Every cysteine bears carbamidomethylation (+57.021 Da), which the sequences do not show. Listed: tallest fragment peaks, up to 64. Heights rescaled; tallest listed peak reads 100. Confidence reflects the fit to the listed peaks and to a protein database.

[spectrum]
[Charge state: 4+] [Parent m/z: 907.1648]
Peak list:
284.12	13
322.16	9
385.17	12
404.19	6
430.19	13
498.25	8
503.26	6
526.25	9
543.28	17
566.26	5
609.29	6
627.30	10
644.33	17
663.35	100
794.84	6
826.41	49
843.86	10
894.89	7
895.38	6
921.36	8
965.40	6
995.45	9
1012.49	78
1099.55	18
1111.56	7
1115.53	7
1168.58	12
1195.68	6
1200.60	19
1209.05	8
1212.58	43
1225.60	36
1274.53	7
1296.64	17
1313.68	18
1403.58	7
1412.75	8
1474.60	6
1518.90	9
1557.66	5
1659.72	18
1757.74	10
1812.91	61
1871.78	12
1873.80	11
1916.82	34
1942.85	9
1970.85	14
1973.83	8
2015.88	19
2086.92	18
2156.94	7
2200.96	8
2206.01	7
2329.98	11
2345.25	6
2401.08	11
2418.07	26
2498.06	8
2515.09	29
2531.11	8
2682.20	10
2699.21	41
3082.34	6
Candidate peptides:
1. SVENITPADPANPDSIEQVANEAGGVWYPNSAFK, carrying a calcium ion in place of two protons (+37.947 Da) at an undetermined site, probability 0.90
From protein: Biotin carboxylase (SMACR_09567, A0A8S8ZG96); Location: 1921-1954; Species: Sordaria macrospora
Peak labels:
284.12 int. PAD
385.17 int. TPAD
430.19 b4
526.25 b5-NH3
543.28 b5
627.30 b6-NH3
644.33 b6
663.35 y6
826.41 y7
995.45 y8-NH3
1012.49 y8
1111.56 y9
1168.58 y10
1209.05 y22++
1225.60 y11
1296.64 y12
1916.82 b18
2015.88 b19
2086.92 b20
2200.96 b21
2329.98 b22
2401.08 b23
2498.06 b25-NH3
2515.09 b25
2531.11 y23
2682.20 y25-NH3
2699.21 y25

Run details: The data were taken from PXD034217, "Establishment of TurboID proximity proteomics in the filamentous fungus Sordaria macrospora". The biological material was derived from Sordaria macrospora. Protein digestion was performed with trypsin. Instrument | Q Exactive HF. Fragment peaks have been charge-reduced to 1+ wherever their charge could be determined.